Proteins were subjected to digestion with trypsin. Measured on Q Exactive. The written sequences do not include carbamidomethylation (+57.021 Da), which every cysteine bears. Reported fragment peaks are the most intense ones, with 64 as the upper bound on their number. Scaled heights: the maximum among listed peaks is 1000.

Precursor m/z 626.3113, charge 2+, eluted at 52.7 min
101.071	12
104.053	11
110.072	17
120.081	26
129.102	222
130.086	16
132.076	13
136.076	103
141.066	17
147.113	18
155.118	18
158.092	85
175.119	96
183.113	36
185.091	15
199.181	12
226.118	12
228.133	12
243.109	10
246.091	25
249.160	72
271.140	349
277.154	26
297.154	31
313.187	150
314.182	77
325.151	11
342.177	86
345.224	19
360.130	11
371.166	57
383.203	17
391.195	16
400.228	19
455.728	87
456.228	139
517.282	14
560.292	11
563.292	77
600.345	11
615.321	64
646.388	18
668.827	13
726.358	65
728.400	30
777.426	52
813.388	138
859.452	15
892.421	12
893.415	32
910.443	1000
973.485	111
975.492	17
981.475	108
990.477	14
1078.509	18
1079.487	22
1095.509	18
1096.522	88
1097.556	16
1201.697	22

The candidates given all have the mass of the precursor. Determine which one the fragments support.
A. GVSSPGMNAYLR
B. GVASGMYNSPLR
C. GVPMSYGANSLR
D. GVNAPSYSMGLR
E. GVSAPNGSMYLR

Candidate D. b and y ions matched: 2 for A, 3 for B, 2 for C, 11 for D and 3 for E.

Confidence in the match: very high, 99%
Fragment annotation: immonium M = 104.05, a2 = 129.10, immonium Y = 136.08, y1-NH3 = 158.09, y1 = 175.12, internal PS = 185.09, b3 = 271.14, a4 = 314.18, b4-NH3 = 325.15, b4 = 342.18, y3 = 345.22, y8^2 = 455.73, y5 = 563.29, y6 = 726.36, y7 = 813.39, y8-H2O = 892.42, y8-NH3 = 893.42, y8 = 910.44, y9 = 981.48, y10-NH3 = 1078.51, y10 = 1095.51
Likely co-fragmented peptide: YINMLSQPQR, 2+, precursor 625.32. Ions: b2 = 277.15, b3 = 391.20, y3 = 400.23, y5 = 615.32, y6 = 728.40, y8 = 973.49